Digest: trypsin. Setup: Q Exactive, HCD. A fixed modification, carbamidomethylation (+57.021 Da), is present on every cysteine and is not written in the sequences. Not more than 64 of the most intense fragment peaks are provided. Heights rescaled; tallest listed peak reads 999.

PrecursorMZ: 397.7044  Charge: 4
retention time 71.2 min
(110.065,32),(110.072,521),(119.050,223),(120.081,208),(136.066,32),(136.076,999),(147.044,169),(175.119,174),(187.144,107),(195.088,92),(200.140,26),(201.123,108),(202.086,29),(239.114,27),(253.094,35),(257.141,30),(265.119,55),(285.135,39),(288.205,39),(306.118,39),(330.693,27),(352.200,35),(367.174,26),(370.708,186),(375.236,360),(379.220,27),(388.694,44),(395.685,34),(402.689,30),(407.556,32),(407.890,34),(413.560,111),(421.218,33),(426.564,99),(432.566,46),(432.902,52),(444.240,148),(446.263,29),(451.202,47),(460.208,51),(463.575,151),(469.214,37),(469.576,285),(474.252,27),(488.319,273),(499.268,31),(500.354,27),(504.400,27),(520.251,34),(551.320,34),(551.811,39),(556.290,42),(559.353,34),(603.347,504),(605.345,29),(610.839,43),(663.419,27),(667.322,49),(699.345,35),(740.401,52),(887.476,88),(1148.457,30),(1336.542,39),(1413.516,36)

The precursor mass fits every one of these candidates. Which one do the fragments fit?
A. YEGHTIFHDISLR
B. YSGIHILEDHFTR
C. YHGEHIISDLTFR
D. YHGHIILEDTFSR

A
b and y ions with a match: 11 for A, 2 for B, 1 for C and 1 for D.

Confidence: 0.99
Assignments: 136.076 (immonium Y), 110.072 (immonium H), 603.347 (y5), 375.236 (y3), 488.319 (y4), 120.081 (immonium F), 370.708 (y6++), 175.119 (y1), 444.240 (y7++), 413.560 (y10+++), 201.123 (int IS), 195.088 (int GH), 887.476 (y7), 265.119 (a2), 432.902 (y11+++ 13C), 740.401 (y6), 432.566 (y11+++), 285.135 (int FH), 288.205 (y2), 253.094 (int HD), 352.200 (int HTI), 499.268 (int HTIF), 257.141 (int FH-CO), 239.114 (int HT)